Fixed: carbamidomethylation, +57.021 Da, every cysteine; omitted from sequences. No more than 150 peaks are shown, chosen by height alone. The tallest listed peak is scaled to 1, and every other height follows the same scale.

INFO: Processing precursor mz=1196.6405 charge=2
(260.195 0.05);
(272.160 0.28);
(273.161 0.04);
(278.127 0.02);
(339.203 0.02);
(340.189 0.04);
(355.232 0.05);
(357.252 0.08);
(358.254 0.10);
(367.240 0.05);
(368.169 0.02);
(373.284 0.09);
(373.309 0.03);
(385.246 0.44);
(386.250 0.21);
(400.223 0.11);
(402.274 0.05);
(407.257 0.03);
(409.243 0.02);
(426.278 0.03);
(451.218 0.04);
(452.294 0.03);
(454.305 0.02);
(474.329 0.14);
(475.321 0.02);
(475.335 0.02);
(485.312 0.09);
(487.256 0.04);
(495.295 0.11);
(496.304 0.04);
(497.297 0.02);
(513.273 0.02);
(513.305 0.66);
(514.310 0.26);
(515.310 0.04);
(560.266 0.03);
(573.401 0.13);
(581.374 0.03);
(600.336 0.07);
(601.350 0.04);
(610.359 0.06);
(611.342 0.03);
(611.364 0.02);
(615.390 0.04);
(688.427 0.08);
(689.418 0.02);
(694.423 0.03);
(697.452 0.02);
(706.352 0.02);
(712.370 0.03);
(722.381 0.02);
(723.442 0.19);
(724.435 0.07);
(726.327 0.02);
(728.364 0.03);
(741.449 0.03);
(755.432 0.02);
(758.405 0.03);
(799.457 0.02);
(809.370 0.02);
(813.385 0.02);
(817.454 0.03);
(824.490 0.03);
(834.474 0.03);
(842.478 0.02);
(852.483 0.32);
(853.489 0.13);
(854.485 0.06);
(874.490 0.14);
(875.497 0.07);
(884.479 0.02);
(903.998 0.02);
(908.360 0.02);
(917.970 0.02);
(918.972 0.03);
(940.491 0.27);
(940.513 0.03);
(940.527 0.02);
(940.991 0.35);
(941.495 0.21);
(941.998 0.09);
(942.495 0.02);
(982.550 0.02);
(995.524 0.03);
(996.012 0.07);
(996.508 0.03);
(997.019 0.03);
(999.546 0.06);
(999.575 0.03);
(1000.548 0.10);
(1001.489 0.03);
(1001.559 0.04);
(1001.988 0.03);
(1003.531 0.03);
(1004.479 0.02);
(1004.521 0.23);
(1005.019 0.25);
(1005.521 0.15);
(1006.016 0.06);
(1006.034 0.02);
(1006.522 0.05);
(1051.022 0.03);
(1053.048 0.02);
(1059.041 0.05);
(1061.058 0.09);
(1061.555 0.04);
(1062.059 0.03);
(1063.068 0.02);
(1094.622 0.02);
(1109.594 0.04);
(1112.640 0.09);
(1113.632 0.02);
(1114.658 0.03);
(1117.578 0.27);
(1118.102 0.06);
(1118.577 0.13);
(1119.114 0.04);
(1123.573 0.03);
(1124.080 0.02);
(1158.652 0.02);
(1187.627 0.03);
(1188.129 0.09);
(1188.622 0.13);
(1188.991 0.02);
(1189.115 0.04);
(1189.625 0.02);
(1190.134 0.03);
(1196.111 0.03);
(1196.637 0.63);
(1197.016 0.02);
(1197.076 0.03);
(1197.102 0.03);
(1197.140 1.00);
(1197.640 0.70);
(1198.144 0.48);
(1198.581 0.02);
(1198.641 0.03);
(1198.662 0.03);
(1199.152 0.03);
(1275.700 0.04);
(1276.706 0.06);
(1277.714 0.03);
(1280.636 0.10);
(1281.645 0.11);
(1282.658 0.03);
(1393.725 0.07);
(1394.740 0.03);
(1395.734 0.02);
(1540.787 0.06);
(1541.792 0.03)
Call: SALIQPLEFLYNEGEDVTLLK
Estimated confidence: 99%
Runners-up: none in contention
Mods: none
Formula: C110H174N24O35
Calculated mass: 2391.2573 Da
Explained intensity: 63%
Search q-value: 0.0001
Identified fragments:
  260.195 y2
  272.160 b3
  273.161 b3 iso1
  339.203 int. IQP
  340.189 int. PLE
  355.232 int. LIQ
  357.252 a4
  367.240 b4-H2O
  373.284 y3
  385.246 b4
  386.250 b4 iso1
  474.329 y4
  475.335 y4 iso1
  485.312 a5
  487.256 int. PLEF
  495.295 b5-H2O
  513.305 b5
  514.310 b5 iso1
  515.310 b5 iso2
  573.401 y5
  610.359 b6
  611.364 b6 iso1
  688.427 y6
  723.442 b7
  799.457 y7-H2O
  824.490 a8
  834.474 b8-H2O
  852.483 b8
  853.489 b8 iso1
  854.485 b8 iso2
  874.490 y8
  875.497 y8 iso1
  940.491 y16(2+)
  940.991 y16(2+) iso1
  941.495 y16(2+) iso2
  941.998 y16(2+) iso3
  995.524 y17-H2O(2+)
  996.012 y17-NH3(2+)
  996.508 y17-NH3(2+) iso1
  999.546 b9
  1003.531 y9
  1004.521 y17(2+)
  1005.019 y17(2+) iso1
  1005.521 y17(2+) iso2
  1006.016 y17(2+) iso3
  1061.058 y18(2+)
  1061.555 y18(2+) iso1
  1062.059 y18(2+) iso2
  1094.622 b10-H2O
  1112.640 b10
  1117.578 y10
  1118.577 y10 iso1
  1187.627 parent-H2O(2+)
  1188.129 parent-NH3(2+)
  1188.622 parent-NH3(2+) iso1
  1189.115 parent-NH3(2+) iso2
  1189.625 parent-NH3(2+) iso3
  1196.637 parent(2+)
  1275.700 b11
  1276.706 b11 iso1
  1277.714 b11 iso2
  1280.636 y11
  1281.645 y11 iso1
  1282.658 y11 iso2
  1393.725 y12
  1394.740 y12 iso1
  1395.734 y12 iso2
  1540.787 y13
  1541.792 y13 iso1

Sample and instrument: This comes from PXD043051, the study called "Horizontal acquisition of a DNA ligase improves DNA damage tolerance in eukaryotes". The sample was taken from Adineta vaga. The sample: material: whole animal soluble protein extract. Cleaved with trypsin. Measured on timsTOF Pro.